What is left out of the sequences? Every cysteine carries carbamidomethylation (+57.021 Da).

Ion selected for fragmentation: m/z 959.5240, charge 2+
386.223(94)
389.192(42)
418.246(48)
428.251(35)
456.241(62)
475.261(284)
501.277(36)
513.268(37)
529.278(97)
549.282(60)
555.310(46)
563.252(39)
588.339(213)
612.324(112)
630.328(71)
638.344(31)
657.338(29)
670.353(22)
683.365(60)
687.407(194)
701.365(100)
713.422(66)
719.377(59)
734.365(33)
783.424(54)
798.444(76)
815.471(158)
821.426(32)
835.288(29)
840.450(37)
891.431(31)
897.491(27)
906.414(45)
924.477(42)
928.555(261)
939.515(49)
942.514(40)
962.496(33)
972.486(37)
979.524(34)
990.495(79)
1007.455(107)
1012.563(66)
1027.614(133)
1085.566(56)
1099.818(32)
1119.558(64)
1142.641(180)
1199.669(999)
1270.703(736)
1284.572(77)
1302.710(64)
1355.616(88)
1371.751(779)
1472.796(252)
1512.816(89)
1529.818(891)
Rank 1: AGLFGTTAGDVLQVIDVNK 0.99
PTMs: none
Explained intensity: 77%
Bond coverage: 12 of 18
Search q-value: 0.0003
Precursor neutral mass: 1917.033 Da
Order not fixed by the main ion series: A1-F4, D16-K19
Explained peaks: 475.261: y4+; 588.339: y5+; 687.407: y6+; 815.471: y7+; 928.555: y8+; 1027.614: y9+; 1142.641: y10+; 1199.669: y11+; 1270.703: y12+; 1371.751: y13+; 1472.796: y14+; 1529.818: y15+; 719.377: b8+; 891.431: b10+; 990.495: b11+; 798.444: y7-NH3+; 1512.816: y15-NH3+; 529.278: b6-H2O+; 630.328: b7-H2O+; 701.365: b8-H2O+; 972.486: b11-H2O+; 1085.566: b12-H2O+; 962.496: a11+
Probable second peptide in the scan: TAENFANYTGDQGYPGGR (2+), giving 549.282: y5+; 563.252: b5+; 734.365: y7+; 906.414: y9+; 1007.455: y10+; 1284.572: y12+

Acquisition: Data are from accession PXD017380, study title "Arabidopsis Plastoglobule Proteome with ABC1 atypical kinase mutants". The biological material was derived from Arabidopsis thaliana. Experimental condition: strain: Col-0; time: 2.5 weeks growth; medium: soil, 16 hour photoperiod. Digestion of the proteins employed trypsin. Spectra from Q Exactive.